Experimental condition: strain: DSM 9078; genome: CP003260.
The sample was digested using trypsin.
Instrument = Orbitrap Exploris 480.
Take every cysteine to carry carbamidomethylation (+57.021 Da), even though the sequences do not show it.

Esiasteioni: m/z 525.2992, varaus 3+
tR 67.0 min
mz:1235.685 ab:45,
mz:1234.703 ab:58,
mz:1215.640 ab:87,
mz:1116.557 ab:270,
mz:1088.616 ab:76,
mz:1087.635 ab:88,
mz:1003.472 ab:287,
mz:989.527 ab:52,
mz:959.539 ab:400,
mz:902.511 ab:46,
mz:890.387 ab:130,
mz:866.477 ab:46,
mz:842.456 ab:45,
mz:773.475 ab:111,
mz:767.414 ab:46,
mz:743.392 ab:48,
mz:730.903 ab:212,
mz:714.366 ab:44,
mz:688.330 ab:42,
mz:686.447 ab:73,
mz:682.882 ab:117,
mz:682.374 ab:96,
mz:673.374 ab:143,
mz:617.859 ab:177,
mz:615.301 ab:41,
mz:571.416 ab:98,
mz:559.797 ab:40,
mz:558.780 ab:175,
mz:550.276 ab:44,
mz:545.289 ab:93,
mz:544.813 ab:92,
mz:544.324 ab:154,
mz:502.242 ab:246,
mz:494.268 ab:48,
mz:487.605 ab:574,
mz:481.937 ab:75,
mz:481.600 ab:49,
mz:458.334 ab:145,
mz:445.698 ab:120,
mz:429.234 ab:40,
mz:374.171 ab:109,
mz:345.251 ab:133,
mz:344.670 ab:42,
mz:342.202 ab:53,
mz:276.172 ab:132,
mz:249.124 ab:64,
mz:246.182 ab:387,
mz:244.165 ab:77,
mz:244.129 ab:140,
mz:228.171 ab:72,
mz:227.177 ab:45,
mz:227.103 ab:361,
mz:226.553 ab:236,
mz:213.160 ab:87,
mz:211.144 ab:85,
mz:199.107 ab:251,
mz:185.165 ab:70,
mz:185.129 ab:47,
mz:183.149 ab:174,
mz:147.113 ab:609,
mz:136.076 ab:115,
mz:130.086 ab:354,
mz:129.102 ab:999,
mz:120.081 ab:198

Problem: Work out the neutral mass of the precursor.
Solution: Computed: 1572.876 Da. Method: (m/z − 1.00728) × 3.

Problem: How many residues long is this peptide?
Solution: Peptide length = 14 residues.

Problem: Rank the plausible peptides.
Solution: LPEFKGESDILVVK
ID confidence: secure, 99%

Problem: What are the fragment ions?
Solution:
120.08	F immonium
129.10	y(1)-H2O
130.09	y(1)-NH3
147.11	y(1)
183.15	a(2)
185.17	internal LV-CO
199.11	internal PE-CO
211.14	b(2)
213.16	internal LV
227.10	internal PE
227.18	internal IL
228.17	y(2)-H2O
246.18	y(2)
276.17	internal FK
342.20	internal DIL
345.25	y(3)
374.17	internal PEF
429.23	internal SDIL
458.33	y(4)
487.61	y(13)+++
502.24	b(9)++
544.32	y(10)++
550.28	b(10)-NH3++
558.78	b(10)++
571.42	y(5)
617.86	y(11)++
673.37	y(12)-H2O++
682.37	y(12)++
682.88	y(12)++ 13C
686.45	y(6)
688.33	internal PEFKGE
730.90	y(13)++
773.48	y(7)
902.51	y(8)
959.54	y(9)
1003.47	b(9)
1087.64	y(10)
1116.56	b(10)
1234.70	y(11)